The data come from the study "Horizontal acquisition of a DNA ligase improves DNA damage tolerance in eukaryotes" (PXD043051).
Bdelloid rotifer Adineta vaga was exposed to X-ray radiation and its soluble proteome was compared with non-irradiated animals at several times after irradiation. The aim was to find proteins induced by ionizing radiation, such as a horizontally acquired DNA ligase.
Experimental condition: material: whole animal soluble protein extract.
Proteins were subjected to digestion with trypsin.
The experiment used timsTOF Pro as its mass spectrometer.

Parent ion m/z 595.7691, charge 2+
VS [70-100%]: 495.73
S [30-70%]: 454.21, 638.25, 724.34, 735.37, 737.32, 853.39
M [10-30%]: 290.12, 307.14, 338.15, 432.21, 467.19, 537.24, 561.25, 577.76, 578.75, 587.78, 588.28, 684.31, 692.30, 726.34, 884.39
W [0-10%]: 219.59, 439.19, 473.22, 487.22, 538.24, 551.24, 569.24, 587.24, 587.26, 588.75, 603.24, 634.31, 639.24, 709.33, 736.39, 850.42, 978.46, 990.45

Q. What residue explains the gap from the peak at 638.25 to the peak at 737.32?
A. Subtraction gives 99.07, which matches the residue mass of valine (V) (99.07).

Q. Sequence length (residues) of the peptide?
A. A total of 10 residues.

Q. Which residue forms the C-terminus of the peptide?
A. Lysine, K.

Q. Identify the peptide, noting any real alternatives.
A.
- AEHEGNVFC[Carbamidomethyl]K 0.99

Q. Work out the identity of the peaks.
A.
- 290.12: y2-NH3
- 307.14: y2
- 338.15: b3
- 439.19: a4
- 454.21: y3
- 467.19: b4
- 495.73: y8 2+
- 551.24: y9-H2O 2+
- 587.26: precursor-NH3 2+
- 638.25: b6
- 709.33: a7
- 724.34: y6
- 737.32: b7
- 853.39: y7
- 884.39: b8
- 990.45: y8

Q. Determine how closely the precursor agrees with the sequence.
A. The calculated value is m/z 595.7666, and the resulting error is +4.2 ppm.